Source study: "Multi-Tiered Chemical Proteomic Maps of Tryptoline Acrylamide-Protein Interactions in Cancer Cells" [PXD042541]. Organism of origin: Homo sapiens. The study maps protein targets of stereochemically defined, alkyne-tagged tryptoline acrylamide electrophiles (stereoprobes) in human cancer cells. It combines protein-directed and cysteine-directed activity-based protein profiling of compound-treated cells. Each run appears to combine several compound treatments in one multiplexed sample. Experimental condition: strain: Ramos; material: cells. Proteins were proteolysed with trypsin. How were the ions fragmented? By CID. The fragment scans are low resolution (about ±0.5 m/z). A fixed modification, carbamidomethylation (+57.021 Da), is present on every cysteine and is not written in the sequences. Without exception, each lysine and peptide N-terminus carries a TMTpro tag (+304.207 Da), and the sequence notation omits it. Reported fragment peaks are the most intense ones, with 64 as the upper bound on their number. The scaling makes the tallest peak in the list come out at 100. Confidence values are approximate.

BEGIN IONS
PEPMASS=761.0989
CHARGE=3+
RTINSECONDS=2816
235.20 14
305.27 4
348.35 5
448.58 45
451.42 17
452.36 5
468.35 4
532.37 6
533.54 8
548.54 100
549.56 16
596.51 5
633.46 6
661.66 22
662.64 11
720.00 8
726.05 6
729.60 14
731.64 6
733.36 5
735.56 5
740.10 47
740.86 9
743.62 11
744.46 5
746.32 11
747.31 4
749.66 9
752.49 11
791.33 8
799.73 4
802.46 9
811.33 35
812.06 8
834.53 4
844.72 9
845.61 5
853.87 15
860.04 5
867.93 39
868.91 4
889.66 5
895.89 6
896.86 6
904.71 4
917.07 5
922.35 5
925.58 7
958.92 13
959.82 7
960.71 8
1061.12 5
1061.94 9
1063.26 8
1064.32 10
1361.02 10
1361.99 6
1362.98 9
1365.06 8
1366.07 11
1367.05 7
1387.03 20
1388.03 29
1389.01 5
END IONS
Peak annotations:
m/z 448.58: y(5)²⁺
m/z 451.42: y(1)
m/z 452.36: y(1)+i
m/z 548.54: y(2)
m/z 549.56: y(2)+i
m/z 661.66: y(3)
m/z 731.64: b(4)
m/z 811.33: b(12)²⁺
m/z 844.72: b(5)
m/z 845.61: b(5)+i
m/z 867.93: b(13)²⁺
m/z 895.89: y(5)
m/z 896.86: y(13)²⁺
m/z 958.92: b(6)
m/z 959.82: b(6)+i
m/z 1387.03: b(10)
What it could be:
1) QGQIINPSEDPHLPK	99%
Calculated monoisotopic mass: 2280.2723 Da
Stretches of unproven order: Q1-G2, Q3-I4, P7-D10, P11-H12